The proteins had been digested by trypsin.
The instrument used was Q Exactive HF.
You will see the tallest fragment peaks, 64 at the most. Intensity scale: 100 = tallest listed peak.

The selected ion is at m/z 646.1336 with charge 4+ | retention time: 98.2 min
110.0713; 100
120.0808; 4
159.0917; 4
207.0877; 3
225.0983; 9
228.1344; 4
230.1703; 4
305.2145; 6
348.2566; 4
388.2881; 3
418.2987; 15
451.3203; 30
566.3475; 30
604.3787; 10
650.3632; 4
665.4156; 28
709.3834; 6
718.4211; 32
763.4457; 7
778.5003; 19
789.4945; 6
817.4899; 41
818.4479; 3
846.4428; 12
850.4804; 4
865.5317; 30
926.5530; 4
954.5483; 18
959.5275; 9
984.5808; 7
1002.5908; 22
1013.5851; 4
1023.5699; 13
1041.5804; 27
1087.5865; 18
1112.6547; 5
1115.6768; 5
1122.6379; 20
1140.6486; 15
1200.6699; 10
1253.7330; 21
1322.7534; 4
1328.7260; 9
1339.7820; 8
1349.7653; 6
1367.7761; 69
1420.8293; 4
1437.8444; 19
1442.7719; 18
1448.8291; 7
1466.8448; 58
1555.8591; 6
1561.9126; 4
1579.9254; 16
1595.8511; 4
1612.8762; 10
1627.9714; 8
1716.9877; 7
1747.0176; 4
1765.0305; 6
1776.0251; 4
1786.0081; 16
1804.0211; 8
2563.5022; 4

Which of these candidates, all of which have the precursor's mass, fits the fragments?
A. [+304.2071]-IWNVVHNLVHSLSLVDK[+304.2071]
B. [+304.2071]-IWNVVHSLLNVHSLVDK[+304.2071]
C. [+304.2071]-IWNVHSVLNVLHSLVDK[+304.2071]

C = [+304.2071]-IWNVHSVLNVLHSLVDK[+304.2071].

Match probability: 0.99
Identified fragments:
110.0713: H immonium
159.0917: W immonium
207.0877: internal-HS-H2O
225.0983: internal-HS
228.1344: internal-LN
305.2145: whole tag
418.2987: b1
451.3203: y1
566.3475: y2
604.3787: b2
665.4156: y3
718.4211: b3
778.5003: y4
789.4945: a4
817.4899: b4
850.4804: b12-NH3++
865.5317: y5
926.5530: a5
954.5483: b5
984.5808: y6-H2O
1002.5908: y6
1013.5851: a6
1023.5699: b6-H2O
1041.5804: b6
1112.6547: a7
1115.6768: y7
1122.6379: b7-H2O
1140.6486: b7
1253.7330: b8
1339.7820: a9
1349.7653: b9-H2O
1367.7761: b9
1448.8291: b10-H2O
1466.8448: b10
1561.9126: b11-H2O
1579.9254: b11
1627.9714: y12
1716.9877: b12
1747.0176: y13-H2O
1765.0305: y13
1776.0251: a13
1786.0081: b13-H2O
1804.0211: b13